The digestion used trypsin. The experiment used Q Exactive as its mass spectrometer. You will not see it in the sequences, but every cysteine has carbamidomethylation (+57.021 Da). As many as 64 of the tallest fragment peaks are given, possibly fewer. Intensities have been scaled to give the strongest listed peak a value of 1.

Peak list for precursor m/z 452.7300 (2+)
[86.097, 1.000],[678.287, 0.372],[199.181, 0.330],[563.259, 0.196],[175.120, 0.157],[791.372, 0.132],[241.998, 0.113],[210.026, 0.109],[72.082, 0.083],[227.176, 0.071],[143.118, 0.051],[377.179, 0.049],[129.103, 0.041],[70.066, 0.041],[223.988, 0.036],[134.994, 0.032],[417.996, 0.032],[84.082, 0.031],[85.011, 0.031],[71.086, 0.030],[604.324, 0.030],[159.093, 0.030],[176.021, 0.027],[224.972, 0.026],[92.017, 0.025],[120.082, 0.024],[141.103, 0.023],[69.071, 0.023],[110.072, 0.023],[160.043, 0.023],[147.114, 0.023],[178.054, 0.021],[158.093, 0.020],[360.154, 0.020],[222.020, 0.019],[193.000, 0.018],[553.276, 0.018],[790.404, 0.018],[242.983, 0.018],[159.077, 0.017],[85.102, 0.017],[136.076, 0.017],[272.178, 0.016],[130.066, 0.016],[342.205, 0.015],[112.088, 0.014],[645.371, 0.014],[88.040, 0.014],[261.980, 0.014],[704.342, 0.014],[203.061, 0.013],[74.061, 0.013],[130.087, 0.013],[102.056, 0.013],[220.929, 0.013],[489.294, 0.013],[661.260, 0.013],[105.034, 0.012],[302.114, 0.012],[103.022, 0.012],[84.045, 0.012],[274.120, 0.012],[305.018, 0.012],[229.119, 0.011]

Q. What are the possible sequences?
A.
1. ILDWSDR (good, 95%)

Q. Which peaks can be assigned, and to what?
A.
175.120 → y1
377.179 → y3
563.259 → y4
678.287 → y5
791.372 → y6
227.176 → b2
342.205 → b3
158.093 → y1-NH3
360.154 → y3-NH3
661.260 → y5-NH3
199.181 → a2
229.119 → internal LD
274.120 → internal WS
302.114 → internal DW
86.097 → imm L/I
88.040 → imm D
112.088 → imm R-NH3
159.093 → imm W